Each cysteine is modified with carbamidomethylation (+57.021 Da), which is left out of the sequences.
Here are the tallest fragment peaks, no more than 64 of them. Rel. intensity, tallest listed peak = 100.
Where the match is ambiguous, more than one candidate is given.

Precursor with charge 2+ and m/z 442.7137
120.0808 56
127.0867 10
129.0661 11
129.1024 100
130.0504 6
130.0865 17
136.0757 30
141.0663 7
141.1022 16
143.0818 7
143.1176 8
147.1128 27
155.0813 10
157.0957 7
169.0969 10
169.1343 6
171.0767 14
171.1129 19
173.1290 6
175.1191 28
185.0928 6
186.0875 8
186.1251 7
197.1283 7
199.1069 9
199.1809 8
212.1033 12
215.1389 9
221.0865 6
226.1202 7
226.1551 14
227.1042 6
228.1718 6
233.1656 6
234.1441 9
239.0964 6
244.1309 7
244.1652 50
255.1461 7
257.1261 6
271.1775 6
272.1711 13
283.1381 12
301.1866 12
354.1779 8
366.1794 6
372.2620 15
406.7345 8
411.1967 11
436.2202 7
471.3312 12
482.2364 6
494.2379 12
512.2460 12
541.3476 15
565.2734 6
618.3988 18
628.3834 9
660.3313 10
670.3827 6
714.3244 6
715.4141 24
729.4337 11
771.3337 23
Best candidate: IGYDMASK
Confidence: confident, 99%
Alternative assignments: none close
Modifications: none
Elemental formula: C38H61N9O13S
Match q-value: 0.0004
Observed mass: 883.413 Da
Annotation:
- y1-H2O, 129.1024
- y1-NH3, 130.0865
- Imm-Y, 136.0757
- a2, 143.1176
- y1, 147.1128
- b2, 171.1129
- y2, 234.1441
- y4, 436.2202
- y7, 771.3337

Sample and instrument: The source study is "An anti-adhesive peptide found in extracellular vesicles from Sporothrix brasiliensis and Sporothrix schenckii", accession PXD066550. This sample is of Sporothrix sp. origin. Enzymatic digestion was performed using trypsin. Setup: Orbitrap Exploris 480, HCD.